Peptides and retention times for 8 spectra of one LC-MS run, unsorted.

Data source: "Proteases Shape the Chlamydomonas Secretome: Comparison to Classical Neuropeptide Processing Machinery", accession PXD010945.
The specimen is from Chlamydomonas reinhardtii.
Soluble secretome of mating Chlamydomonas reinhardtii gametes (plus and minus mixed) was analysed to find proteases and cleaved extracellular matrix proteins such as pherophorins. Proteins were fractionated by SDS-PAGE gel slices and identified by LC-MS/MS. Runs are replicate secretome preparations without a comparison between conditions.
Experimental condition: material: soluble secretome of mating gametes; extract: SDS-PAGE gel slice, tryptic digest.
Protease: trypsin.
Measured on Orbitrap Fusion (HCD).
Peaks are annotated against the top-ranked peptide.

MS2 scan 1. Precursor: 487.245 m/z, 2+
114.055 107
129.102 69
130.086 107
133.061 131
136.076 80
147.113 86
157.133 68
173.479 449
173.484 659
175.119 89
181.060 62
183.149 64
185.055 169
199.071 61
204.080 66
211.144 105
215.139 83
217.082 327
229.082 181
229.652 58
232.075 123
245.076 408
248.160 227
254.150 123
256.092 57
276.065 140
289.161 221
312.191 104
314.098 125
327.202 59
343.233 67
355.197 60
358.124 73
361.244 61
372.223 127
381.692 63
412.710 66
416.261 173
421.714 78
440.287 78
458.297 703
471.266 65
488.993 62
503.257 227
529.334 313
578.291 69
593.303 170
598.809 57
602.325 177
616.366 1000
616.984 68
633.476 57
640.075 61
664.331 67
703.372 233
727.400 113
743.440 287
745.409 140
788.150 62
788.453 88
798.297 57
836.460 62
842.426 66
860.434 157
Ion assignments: {"147.11": "y1", "248.16": "y2", "361.24": "y3", "458.30": "y4", "229.65": "y4 2+", "529.33": "y5", "616.37": "y6", "745.41": "y7", "860.43": "y8", "114.06": "b1", "229.08": "b2", "358.12": "b3", "129.10": "y1-H2O", "130.09": "y1-NH3", "343.23": "y3-H2O", "440.29": "y4-H2O", "727.40": "y7-H2O", "842.43": "y8-H2O", "421.71": "y8-H2O 2+", "312.19": "internal PLT"}
Top candidate: (ac)-ADESAPLTK, almost certain, 99%
Elution time: 40.7 minutes

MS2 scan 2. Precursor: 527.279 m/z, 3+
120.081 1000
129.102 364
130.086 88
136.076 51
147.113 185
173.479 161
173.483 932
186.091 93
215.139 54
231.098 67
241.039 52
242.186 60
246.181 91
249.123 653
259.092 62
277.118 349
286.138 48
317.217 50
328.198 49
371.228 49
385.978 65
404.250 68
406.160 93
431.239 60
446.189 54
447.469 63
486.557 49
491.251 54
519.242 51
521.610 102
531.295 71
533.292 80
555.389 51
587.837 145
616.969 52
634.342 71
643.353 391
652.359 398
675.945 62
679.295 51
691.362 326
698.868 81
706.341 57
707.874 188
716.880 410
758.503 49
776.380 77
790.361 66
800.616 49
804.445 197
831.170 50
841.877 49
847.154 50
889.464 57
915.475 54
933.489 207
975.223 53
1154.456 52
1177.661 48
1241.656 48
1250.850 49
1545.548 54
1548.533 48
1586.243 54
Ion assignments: {"147.11": "y1", "246.18": "y2", "317.22": "y3", "404.25": "y4", "533.29": "y5", "634.34": "y6", "691.36": "y7", "804.45": "y8", "933.49": "y9", "531.30": "y10 2+", "587.84": "y11 2+", "652.36": "y12 2+", "716.88": "y13 2+", "277.12": "b2", "406.16": "b3", "519.24": "b4", "776.38": "b6", "889.46": "b7", "129.10": "y1-H2O", "130.09": "y1-NH3", "915.48": "y9-H2O", "643.35": "y12-H2O 2+", "707.87": "y13-H2O 2+", "249.12": "a2", "491.25": "a4", "231.10": "internal TE", "242.19": "internal LK", "259.09": "internal EE", "371.23": "internal ELK", "120.08": "Imm-F"}
Top candidate: FEELKELGTESAVK, almost certain, 99%
Elution time: 67.2 minutes

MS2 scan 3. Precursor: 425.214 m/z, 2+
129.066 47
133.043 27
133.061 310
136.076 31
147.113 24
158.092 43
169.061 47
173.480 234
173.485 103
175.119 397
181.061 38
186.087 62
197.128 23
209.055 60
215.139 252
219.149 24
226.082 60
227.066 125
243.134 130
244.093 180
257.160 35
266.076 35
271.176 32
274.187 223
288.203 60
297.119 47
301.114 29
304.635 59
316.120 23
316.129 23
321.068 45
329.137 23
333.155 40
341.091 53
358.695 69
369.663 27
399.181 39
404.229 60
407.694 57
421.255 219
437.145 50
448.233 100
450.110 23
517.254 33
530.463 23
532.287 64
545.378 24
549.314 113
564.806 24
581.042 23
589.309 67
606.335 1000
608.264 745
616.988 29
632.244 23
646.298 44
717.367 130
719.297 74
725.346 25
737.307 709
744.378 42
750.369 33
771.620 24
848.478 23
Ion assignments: {"175.12": "y1", "274.19": "y2", "421.26": "y3", "549.31": "y4", "606.34": "y5", "244.09": "b2", "301.11": "b3", "158.09": "y1-NH3", "257.16": "y2-NH3", "404.23": "y3-NH3", "532.29": "y4-NH3", "589.31": "y5-NH3", "717.37": "y6-NH3", "226.08": "b2-H2O", "227.07": "b2-NH3", "186.09": "internal QG", "333.16": "internal GQF"}
Top candidate: DQGQFVR, almost certain, 99%
Elution time: 28.5 minutes

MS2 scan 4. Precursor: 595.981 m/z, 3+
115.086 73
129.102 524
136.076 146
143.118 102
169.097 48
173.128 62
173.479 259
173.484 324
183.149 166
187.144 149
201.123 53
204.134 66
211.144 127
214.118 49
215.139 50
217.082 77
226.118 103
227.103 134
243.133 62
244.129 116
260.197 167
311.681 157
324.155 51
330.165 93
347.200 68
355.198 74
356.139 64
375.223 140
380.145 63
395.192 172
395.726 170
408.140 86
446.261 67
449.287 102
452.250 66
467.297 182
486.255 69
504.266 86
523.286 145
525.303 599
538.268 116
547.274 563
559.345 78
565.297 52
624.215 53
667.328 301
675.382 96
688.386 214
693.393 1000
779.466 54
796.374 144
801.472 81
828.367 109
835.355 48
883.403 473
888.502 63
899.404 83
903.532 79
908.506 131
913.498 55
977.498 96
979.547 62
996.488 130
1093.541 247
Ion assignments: {"260.20": "y2", "375.22": "y3", "504.27": "y4", "667.33": "y5", "796.37": "y6", "883.40": "y7", "996.49": "y8", "1093.54": "y9", "547.27": "y9 2+", "525.30": "b5", "311.68": "b6 2+", "693.39": "b7", "347.20": "b7 2+", "395.73": "b8 2+", "903.53": "b9", "486.26": "y4-H2O", "538.27": "y9-H2O 2+", "675.38": "b7-H2O", "143.12": "a2", "169.10": "internal PA", "173.13": "internal LS-CO", "183.15": "internal PL-CO", "201.12": "internal LS", "211.14": "internal PL", "217.08": "internal SE", "227.10": "internal PE", "244.13": "internal DK", "324.16": "internal PEP", "330.17": "internal LSE", "355.20": "internal KPE", "380.15": "internal SEY", "395.19": "internal PEPA", "408.14": "internal YED", "452.25": "internal KPEP", "136.08": "Imm-Y"}
Top candidate: GLKPEPAPLSEYEDKL, almost certain, 99%
Probable second peptide in the scan: MSHISTGGGASLELLEGK/3 at m/z 596.30, with y2 204.13, b3 356.14, y4 446.26, y5 559.35, y6 688.39, y7 801.47, b9 828.37, y8 888.50, b10 899.40
Elution time: 83.2 minutes

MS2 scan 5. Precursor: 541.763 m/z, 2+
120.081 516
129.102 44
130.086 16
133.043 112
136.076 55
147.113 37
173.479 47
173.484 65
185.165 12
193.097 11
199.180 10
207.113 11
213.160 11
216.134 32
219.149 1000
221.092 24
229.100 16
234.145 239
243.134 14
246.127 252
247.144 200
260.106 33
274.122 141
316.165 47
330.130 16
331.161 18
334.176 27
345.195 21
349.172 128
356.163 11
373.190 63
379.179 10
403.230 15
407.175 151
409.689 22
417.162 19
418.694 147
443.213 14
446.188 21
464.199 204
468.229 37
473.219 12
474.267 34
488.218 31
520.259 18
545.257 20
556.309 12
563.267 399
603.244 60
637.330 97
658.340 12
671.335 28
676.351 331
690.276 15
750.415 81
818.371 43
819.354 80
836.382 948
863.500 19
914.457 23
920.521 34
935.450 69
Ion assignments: {"147.11": "y1", "234.15": "y2", "349.17": "y3", "464.20": "y4", "563.27": "y5", "676.35": "y6", "836.38": "y7", "418.69": "y7 2+", "935.45": "y8", "468.23": "y8 2+", "247.14": "b2", "407.18": "b3", "520.26": "b4", "129.10": "y1-H2O", "130.09": "y1-NH3", "216.13": "y2-H2O", "331.16": "y3-H2O", "446.19": "y4-H2O", "545.26": "y5-H2O", "658.34": "y6-H2O", "818.37": "y7-H2O", "819.35": "y7-NH3", "409.69": "y7-H2O 2+", "219.15": "a2", "379.18": "a3", "185.17": "internal IV-CO", "213.16": "internal IV", "246.13": "internal C(cam)I-CO", "260.11": "internal VC(cam)", "274.12": "internal C(cam)I", "330.13": "internal VDD", "373.19": "internal VC(cam)I", "417.16": "internal VDDS", "443.21": "internal IVDD", "488.22": "internal C(cam)IVD", "120.08": "Imm-F", "133.04": "Imm-C(cam)"}
Top candidate: FVC(cam)IVDDSK, almost certain, 99%
Probable second peptide in the scan: YGIIYAGAQK/2 at m/z 542.30, with b2 221.09, b3 334.18, y4 403.23, y5 474.27, y6 637.33, y7 750.42, y8 863.50, y9 920.52
Elution time: 58.0 minutes

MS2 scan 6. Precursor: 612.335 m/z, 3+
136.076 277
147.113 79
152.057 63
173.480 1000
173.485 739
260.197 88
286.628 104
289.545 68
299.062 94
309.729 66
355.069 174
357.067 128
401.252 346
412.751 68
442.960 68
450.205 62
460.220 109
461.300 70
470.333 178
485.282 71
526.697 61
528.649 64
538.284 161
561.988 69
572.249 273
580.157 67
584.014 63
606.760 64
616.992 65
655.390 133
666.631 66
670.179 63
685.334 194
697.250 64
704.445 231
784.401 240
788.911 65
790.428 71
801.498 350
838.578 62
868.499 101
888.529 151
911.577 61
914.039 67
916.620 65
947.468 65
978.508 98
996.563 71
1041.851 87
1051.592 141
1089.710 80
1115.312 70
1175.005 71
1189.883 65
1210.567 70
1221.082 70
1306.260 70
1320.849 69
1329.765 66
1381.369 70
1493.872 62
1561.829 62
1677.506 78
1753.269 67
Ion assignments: {"147.11": "y1", "260.20": "y2", "470.33": "y4", "704.45": "y6", "801.50": "y7", "401.25": "y7 2+", "888.53": "y8", "1051.59": "y9", "572.25": "b5", "685.33": "b6", "784.40": "b7", "947.47": "b8", "655.39": "internal PPHPLI", "136.08": "Imm-Y"}
Top candidate: APQQM(ox)LVYSPPHPLIK, almost certain, 99%
Elution time: 75.4 minutes

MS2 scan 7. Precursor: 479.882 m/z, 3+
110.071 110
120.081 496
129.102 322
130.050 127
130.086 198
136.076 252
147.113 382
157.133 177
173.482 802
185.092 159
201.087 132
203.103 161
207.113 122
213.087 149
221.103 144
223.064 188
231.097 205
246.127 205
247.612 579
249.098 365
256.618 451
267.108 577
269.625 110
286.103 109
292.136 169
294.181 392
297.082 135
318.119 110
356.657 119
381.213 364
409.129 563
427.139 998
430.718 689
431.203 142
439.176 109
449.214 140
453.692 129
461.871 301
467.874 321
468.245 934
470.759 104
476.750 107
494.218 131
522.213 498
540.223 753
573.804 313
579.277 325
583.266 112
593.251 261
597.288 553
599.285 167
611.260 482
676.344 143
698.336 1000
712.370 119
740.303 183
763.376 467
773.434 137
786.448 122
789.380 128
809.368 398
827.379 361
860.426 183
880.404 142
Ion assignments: {"147.11": "y1", "294.18": "y2", "381.21": "y3", "468.25": "y4", "597.29": "y5", "698.34": "y6", "827.38": "y7", "267.11": "b2", "427.14": "b3", "540.22": "b4", "611.26": "b5", "740.30": "b6", "129.10": "y1-H2O", "130.09": "y1-NH3", "579.28": "y5-H2O", "809.37": "y7-H2O", "880.40": "y8-H2O", "249.10": "b2-H2O", "409.13": "b3-H2O", "522.21": "b4-H2O", "593.25": "b5-H2O", "583.27": "a5", "201.09": "internal AE", "203.10": "internal ET-CO", "213.09": "internal ET-H2O", "231.10": "internal ET", "110.07": "Imm-H", "120.08": "Imm-F"}
Top candidate: EHC(cam)LAETESSFK, almost certain, 99%
Elution time: 43.2 minutes

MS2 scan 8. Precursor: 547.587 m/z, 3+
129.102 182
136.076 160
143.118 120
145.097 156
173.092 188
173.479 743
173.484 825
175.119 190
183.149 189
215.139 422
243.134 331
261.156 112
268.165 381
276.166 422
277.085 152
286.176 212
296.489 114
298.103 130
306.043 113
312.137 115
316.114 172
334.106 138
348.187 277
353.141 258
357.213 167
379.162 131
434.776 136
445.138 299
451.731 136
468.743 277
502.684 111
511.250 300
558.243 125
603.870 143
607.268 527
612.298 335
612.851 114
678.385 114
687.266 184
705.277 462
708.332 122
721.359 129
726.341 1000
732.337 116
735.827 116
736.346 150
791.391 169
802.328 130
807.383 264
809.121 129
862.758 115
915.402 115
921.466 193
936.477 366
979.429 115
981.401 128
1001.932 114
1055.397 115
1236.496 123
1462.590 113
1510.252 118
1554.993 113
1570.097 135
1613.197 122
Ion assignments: {"261.16": "y2", "348.19": "y3", "511.25": "y4", "612.30": "y5", "726.34": "y6", "936.48": "y8", "468.74": "y8 2+", "243.13": "b2", "558.24": "b5", "705.28": "b6", "802.33": "b7", "129.10": "y1-H2O", "708.33": "y6-H2O", "687.27": "b6-H2O", "215.14": "a2", "298.10": "internal EEG-H2O", "316.11": "internal EEG", "334.11": "internal GEM(ox)", "379.16": "internal NTY", "136.08": "Imm-Y"}
Top candidate: LEEGEM(ox)PLNTYSNK, almost certain, 99%
Elution time: 49.1 minutes